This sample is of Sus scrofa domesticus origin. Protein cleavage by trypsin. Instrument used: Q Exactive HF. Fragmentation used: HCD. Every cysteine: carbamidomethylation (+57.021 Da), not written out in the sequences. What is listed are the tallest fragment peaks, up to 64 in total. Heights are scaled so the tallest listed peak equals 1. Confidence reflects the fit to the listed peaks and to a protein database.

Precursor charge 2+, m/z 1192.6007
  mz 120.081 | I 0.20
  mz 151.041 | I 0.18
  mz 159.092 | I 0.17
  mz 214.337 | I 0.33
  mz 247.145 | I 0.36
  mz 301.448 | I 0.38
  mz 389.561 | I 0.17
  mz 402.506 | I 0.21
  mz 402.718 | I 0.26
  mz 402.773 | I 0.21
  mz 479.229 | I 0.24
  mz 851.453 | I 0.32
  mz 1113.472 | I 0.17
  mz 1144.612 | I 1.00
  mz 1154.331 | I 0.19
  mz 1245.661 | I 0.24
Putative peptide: VFYSITGQGADTPPVGVFMIER
Probability correct: 60%
Peak labels:
120.081 → imm F
247.145 → b2
479.229 → b4-H2O
851.453 → y7
1144.612 → y10
1245.661 → y11